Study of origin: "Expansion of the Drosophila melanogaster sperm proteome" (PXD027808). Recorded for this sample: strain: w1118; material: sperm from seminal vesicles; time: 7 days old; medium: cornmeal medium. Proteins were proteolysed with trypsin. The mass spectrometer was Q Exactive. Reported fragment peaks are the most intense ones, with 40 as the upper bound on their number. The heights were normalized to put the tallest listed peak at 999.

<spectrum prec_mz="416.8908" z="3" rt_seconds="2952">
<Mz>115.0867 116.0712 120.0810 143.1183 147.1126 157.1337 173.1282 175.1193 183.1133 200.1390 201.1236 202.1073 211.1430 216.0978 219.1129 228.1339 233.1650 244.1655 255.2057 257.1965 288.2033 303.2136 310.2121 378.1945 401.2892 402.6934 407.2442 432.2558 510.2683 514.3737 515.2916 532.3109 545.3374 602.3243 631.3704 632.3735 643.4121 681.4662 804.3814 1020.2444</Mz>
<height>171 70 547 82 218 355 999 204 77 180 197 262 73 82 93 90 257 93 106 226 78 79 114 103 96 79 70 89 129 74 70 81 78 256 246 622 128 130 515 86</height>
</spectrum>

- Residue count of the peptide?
  11 amino acid residues.

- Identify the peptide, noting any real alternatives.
  #1 IFAISDSPDRK | 99%

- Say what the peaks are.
  147.11: y1
303.21: y2
515.29: y4
602.32: y5
804.38: y7
402.69: y7^2
532.31: b5
233.17: a2
120.08: immonium F

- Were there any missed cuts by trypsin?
  n = 1; after R10.

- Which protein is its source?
  Dynein axonemal heavy chain 7 (Dhc36C, A0A6H2EJG3), residues 1667 to 1677.